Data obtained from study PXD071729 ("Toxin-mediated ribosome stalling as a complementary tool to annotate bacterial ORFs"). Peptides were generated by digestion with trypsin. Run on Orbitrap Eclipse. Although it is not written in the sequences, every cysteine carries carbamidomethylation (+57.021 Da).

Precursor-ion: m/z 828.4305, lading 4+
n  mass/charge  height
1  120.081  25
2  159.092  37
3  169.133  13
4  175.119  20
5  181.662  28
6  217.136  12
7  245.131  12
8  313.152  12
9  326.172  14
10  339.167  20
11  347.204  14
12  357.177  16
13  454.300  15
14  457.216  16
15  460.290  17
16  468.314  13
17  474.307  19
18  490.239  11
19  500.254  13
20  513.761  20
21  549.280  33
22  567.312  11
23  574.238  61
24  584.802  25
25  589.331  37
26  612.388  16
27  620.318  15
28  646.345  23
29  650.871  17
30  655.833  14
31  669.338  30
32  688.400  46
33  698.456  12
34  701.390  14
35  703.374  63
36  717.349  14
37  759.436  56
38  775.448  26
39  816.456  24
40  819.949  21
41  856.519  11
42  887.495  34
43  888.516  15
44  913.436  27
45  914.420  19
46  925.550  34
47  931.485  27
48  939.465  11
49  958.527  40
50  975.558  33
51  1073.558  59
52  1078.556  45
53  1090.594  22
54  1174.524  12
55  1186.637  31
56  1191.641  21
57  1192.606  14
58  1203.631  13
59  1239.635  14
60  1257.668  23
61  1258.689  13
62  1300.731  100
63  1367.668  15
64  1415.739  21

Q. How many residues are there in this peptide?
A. 34 residues in total.

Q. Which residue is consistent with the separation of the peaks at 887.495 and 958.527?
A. Spacing 71.032 -> alanine (A), residue mass 71.037.

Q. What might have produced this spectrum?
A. LMAGAGPAPM[Oxidation]LAAAAGWQTLSAALDAQAVELTAR
Probability correct: 99%

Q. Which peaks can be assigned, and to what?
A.
159.09: Imm-W
175.12: y1+
217.14: a2+
245.13: b2+
347.20: y3+
460.29: y4+
500.25: int PM[Oxidation]LAA
589.33: y5+
669.34: b8+
688.40: y6+
759.44: y7+
887.50: y8+
913.44: b10+
958.53: y9+
1073.56: y10+
1186.64: y11+
1239.64: b14+
1257.67: y12+
1367.67: b16+
1415.74: y14+

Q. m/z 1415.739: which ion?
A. The ion y14+ accounts for m/z 1415.739: the last 14 residues (SAALDAQAVELTAR), charge 1+.

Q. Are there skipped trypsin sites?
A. Missed sites: 0.